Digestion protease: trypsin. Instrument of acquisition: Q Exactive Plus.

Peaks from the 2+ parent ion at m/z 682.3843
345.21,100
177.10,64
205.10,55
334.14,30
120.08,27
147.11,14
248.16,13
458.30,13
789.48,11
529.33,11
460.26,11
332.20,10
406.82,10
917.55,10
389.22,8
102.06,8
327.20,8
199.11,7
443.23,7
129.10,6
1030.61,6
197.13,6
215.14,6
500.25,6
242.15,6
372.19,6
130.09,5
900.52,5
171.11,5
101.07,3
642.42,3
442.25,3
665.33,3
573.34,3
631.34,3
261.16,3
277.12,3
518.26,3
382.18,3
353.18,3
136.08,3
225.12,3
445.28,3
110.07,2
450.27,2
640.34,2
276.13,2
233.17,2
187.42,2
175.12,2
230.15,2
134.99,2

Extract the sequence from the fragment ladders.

The uncharged mass of the precursor at m/z 682.3843 (2+) is 1362.754 Da.

Beginning at water plus a proton (19.018), read the y ions from the C-terminus:
y1 147.11: +128.09 = K
y2 248.16: +101.05 = T
y3 345.21: +97.05 = P
y4 458.30: +113.09 = L/I
y5 529.33: +71.03 = A
y6 642.42: +113.09 = L/I
y7 789.48: +147.06 = F
y8 917.55: +128.07 = Q
The gap from the last y ion to the whole peptide (MH+) is 446.21, which corresponds to unidentified residues

b series | from N-terminus | start H+ (1.007):
b2 205.10: +204.09 = possibly F + G (order not shown)
b3 334.14: +129.04 = E

Across the two ladders, b 334.14 to the complement of y 917.55: 113.08 = L/I

Sequence with mass gaps: [204.09 Da]ELQFLALPTK. L is written for L/I.

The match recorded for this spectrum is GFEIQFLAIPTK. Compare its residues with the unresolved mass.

204.09 = GF (calculated 204.090)
The whole peptide comes to 1362.755 Da, against 1362.754 measured.

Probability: 0.99
Fragment ions: imm Q (101.07) | imm E (102.06) | imm F (120.08) | y1-18 (129.10) | y1-17 (130.09) | y1 (147.11) | int(PT-28) (171.11) | a2 (177.10) | int(PT) (199.11) | b2 (205.10) | y2-18 (230.15) | int(FL-28) (233.17) | int(IQ) (242.15) | y2 (248.16) | int(FL) (261.16) | int(QF) (276.13) | int(FE) (277.12) | y3-18 (327.20) | int(FLA) (332.20) | b3 (334.14) | y3 (345.21) | int(IQF) (389.22) | int(FLAI) (445.28) | y8-18(2+) (450.27) | y4 (458.30) | int(QFLA) (460.26) | int(FEIQ) (518.26) | y5 (529.33) | y6 (642.42) | y7 (789.48) | y8-17 (900.52) | y8 (917.55)